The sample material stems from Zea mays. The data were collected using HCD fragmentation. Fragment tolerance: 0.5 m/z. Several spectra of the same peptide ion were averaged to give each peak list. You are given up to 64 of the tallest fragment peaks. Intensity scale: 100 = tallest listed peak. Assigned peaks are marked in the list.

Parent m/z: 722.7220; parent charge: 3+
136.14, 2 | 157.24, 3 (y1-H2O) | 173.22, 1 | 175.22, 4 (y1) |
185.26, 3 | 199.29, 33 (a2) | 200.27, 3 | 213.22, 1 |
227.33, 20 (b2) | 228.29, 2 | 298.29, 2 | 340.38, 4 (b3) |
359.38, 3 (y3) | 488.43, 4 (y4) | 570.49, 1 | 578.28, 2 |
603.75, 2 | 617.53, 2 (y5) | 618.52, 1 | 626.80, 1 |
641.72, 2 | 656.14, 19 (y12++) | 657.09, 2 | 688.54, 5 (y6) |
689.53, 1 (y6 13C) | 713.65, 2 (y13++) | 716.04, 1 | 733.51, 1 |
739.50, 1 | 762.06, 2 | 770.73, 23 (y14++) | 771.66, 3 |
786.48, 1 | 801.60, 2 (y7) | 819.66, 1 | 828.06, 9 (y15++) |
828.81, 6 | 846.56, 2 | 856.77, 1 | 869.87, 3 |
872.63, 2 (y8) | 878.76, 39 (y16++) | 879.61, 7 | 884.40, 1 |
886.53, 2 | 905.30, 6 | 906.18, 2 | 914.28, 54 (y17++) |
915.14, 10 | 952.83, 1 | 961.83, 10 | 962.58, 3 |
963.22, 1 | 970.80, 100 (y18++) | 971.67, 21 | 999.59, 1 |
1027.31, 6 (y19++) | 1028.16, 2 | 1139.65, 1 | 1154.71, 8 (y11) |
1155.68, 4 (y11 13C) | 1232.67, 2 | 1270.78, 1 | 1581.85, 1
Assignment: IILATDNDRPGQALAEELAR - 99%
Elemental formula: C92H156N28O32
Calculated monoisotopic mass: 2165.1440 Da
Cleavages seen: 16 of 19
Order not shown by the fragments: P10-Q12, L18-A19